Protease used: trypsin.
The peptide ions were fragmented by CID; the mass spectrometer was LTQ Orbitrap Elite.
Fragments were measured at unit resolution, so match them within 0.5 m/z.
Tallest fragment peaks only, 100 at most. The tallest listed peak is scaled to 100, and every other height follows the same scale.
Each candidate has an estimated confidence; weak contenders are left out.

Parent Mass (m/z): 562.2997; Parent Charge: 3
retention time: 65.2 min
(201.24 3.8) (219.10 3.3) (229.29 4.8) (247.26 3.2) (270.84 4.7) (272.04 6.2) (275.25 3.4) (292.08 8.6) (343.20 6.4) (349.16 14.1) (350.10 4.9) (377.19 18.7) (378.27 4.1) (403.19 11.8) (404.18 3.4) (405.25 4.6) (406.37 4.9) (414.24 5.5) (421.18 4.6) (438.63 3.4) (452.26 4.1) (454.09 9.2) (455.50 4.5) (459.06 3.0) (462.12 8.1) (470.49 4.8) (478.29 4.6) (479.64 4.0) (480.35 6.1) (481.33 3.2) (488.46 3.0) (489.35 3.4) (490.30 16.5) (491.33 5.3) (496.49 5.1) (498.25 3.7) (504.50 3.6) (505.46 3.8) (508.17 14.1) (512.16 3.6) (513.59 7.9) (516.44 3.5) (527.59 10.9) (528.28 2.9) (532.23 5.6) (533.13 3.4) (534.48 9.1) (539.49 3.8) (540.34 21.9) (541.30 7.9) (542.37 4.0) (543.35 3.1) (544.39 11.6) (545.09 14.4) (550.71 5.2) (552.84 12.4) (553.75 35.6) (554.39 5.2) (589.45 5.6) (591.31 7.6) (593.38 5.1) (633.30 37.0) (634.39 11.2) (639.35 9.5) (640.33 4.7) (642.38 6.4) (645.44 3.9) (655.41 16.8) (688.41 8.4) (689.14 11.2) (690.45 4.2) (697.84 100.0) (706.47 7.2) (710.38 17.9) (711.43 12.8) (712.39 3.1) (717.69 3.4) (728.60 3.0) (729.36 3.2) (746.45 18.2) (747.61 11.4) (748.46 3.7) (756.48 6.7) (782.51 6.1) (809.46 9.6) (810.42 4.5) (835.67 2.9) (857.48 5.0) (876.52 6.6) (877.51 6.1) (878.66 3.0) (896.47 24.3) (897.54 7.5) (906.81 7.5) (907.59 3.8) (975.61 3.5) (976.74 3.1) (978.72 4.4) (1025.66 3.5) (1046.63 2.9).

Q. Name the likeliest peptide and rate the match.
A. YKEELNVVAVHMPR
Est. probability: 0.99

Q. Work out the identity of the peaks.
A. 292.08 (b2), 403.19 (y3), 405.25 (y7(2+)), 421.18 (b3), 508.17 (y13(3+)), 532.23 (b4-H2O), 540.34 (y4), 541.30 (y4 iso1), 633.30 (y11(2+) or b11-H2O(2+)), 639.35 (y5), 640.33 (y5 iso1), 688.41 (y12-H2O(2+)), 697.84 (y12(2+)), 710.38 (y6), 809.46 (y7), 810.42 (y7 iso1), 876.52 (b7), 975.61 (b8), 1046.63 (b9)

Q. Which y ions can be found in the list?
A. y3, y4, y5, y6, y7, y12 and y13.

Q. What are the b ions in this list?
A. b2, b3, b7, b8 and b9.

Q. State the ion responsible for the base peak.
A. The m/z 697.84 peak is y12(2+), meaning the last 12 residues (EELNVVAVHMPR), charge 2+.